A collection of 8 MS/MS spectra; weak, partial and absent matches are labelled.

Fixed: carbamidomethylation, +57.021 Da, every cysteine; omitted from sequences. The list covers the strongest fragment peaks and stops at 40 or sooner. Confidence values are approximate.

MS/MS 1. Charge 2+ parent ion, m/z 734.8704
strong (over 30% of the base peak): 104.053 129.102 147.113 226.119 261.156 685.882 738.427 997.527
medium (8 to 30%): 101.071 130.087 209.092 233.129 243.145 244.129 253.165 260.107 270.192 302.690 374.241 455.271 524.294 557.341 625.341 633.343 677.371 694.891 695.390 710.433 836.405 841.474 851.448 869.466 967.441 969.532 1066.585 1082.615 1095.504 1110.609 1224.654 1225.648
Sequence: IRANS[+79.9663]TIMQLNK
Est. probability: 90%
Not ruled out: IRANST[+79.9663]IMQLNK (10%)
Theoretical neutral mass: 1467.7269 Da
Mass error: -0.4 ppm
Share of listed intensity explained: 76%
Protein's organism: Neurospora crassa
Fragment assignments (best match):
ion	m/z
y1-H2O+	129.102
y2+	261.156
parent-H3PO4++	685.882
b9-H3PO4+	997.527
y1+	147.113
b7-H3PO4+	738.427
Imm-M	104.053
y2-NH3+	244.129
b8-H3PO4+	869.466
y1-NH3+	130.087
internal MQ	260.107
y3+	374.241
b2-NH3+	253.165
b7+	836.405
b5-H3PO4+	524.294
Imm-Q	101.071
b6-H3PO4+	625.341
b8+	967.441
b10-H3PO4+	1110.609
b11-H3PO4+ isotope	1225.648
b9+	1095.504
y5+	633.343
b2+	270.192
y2-H2O+	243.145
b4+	455.271
b11-H3PO4+	1224.654

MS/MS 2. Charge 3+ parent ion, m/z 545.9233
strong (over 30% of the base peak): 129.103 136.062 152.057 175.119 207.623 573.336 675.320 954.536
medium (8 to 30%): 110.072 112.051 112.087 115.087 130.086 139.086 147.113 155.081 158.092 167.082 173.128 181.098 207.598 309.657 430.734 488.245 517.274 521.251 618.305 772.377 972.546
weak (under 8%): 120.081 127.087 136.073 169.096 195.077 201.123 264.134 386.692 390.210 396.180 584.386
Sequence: VKPS[+79.9663]PSSTPGPMSQR
Est. probability: 50%
Not ruled out: VKPSPSST[+79.9663]PGPMSQR (20%); VKPSPS[+79.9663]STPGPMSQR (10%); VKPSPSS[+79.9663]TPGPMSQR (10%)
Protein's organism: Neurospora crassa
Fragment assignments (best match):
ion	m/z
y1+	175.119
y6+	675.320
y5+	618.305
y7+	772.377
y5++	309.657
y4+	521.251
y1-NH3+	158.092
Imm-R-NH3	112.087
y3+	390.210
y7++	386.692

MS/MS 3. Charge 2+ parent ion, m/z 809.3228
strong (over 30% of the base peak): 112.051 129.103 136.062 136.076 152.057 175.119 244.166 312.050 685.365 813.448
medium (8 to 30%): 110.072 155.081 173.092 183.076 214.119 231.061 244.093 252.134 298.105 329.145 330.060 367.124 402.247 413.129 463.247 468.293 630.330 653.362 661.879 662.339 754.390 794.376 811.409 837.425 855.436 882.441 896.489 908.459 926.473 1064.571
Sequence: EADDYATS[+79.9663]PGENIR
Est. probability: 85%
Not ruled out: n/a
Theoretical neutral mass: 1616.6356 Da
Mass error: -2.8 ppm
Share of listed intensity explained: 30%
Protein's organism: Neurospora crassa
Fragment assignments:
ion	m/z
y6+	685.365
y1+	175.119
Imm-Y	136.076
b4-H2O+	413.129
y8-H3PO4+	855.436
y7-H3PO4+	754.390
b2-H2O+	183.076
b3-H2O+	298.105
y9-H3PO4+	926.473
a2+	173.092
y3+	402.247

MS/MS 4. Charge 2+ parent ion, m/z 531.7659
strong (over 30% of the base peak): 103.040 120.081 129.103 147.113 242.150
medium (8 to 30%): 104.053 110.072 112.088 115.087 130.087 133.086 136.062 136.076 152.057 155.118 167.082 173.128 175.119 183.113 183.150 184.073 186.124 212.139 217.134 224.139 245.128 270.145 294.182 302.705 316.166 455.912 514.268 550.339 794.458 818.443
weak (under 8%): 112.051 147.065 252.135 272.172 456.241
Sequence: KS[+79.9663]SISSVFK
Est. probability: 40%
Not ruled out: KSS[+79.9663]ISSVFK (20%); KSSIS[+79.9663]SVFK (15%); KSSISS[+79.9663]VFK (15%)
Protein's organism: Neurospora crassa
Fragment assignments (best match):
ion	m/z
y1-H2O+	129.103
Imm-F	120.081
y1+	147.113
y1-NH3+	130.087
b8-H3PO4+	818.443
y2+	294.182

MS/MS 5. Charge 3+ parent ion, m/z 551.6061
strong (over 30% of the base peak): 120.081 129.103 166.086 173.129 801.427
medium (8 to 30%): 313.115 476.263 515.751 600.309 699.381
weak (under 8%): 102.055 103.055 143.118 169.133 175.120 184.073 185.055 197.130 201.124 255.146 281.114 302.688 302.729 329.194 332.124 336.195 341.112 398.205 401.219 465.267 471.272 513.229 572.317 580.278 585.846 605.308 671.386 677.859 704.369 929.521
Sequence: SLS[+79.9663]DAGIKPVEFGPR
Est. probability: 98%
Not ruled out: n/a
Theoretical neutral mass: 1651.7971 Da
Mass error: -0.4 ppm
Share of listed intensity explained: 65%
Protein's organism: Neurospora crassa
Fragment assignments:
ion	m/z
Imm-F	120.081
y7+	801.427
a2+	173.129
b10-H2O++	515.751
y4+	476.263
y5+	605.308
b2+	201.124
y8+	929.521
internal PV-CO	169.133
y3+	329.194
y8++	465.267
y11++	585.846
y1+	175.120
y6+	704.369
internal PV	197.130
y2-NH3+	255.146
y13-H3PO4++	677.859
y7++	401.219
b11-H2O++	580.278
Imm-E	102.055
b6-H3PO4+	513.229

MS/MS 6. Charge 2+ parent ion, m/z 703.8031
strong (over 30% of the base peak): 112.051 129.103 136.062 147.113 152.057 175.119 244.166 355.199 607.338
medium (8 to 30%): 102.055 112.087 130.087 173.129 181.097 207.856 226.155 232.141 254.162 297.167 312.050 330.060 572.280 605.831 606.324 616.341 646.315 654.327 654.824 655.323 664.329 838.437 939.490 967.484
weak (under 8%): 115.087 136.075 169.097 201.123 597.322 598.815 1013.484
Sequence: RS[+79.9663]S[+79.9663]TETLVEPK
Est. probability: 10%
Not ruled out: RS[+79.9663]STET[+79.9663]LVEPK (10%); RSS[+79.9663]TET[+79.9663]LVEPK (10%); RSST[+79.9663]ET[+79.9663]LVEPK (10%)
Fragment assignments (best match):
ion	m/z
y2+	244.166
y1-H2O+	129.103
y1+	147.113
y3-H2O+	355.199
parent-H3PO4++ isotope	655.323
y2-H2O+	226.155
parent-H3PO4++	654.824
Imm-R-NH3	112.087
y1-NH3+	130.087
Imm-E	102.055

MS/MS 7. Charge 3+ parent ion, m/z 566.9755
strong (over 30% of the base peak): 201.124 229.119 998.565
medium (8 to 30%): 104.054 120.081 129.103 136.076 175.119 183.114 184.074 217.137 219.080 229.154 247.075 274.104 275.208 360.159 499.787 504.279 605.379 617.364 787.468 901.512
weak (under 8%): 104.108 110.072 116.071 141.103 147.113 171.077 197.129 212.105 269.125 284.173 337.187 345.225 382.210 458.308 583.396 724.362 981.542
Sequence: DLLDMIPNGLIGGDKK
Est. probability: 99%
Not ruled out: n/a
Theoretical neutral mass: 1697.9022 Da
Mass error: +1.4 ppm
Share of listed intensity explained: 66%
Protein's organism: Neurospora crassa
Fragment assignments:
ion	m/z
a2+	201.124
b2+	229.119
y10+	998.565
y1-H2O+	129.103
Imm-M	104.054
internal DM	247.075
y10++	499.787
internal DM-CO	219.080
y5+	504.279
internal LDM	360.159
y6+	617.364
y2+	275.208
y8+	787.468
y9+	901.512
internal IPNG	382.210
y10-NH3+	981.542
y1+	147.113
internal PNG	269.125
internal PN	212.105

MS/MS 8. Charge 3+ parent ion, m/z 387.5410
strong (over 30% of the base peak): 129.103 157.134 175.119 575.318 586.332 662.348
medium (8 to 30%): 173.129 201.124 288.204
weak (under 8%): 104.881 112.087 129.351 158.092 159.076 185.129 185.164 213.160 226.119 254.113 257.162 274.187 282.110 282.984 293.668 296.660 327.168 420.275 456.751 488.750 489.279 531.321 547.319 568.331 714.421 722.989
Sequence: ALM[+15.9949]DKPTNVR
Est. probability: 99%
Not ruled out: n/a
Theoretical neutral mass: 1159.6019 Da
Mass error: -0.7 ppm
Share of listed intensity explained: 55%
Protein's organism: Neurospora crassa
Fragment assignments:
ion	m/z
y5+	586.332
y1+	175.119
a2+	157.134
y4+	489.279
y2-NH3+	257.162
y6+	714.421
y5++	293.668
y8++	488.750
y8-CH4SO++	456.751
y2+	274.187
y1-NH3+	158.092
b2+	185.129
Imm-R-NH3	112.087

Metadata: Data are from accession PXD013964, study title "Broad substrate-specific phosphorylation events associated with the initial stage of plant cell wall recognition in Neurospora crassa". Organism of origin: Neurospora crassa. Cleaved with trypsin. Data acquired on Q Exactive.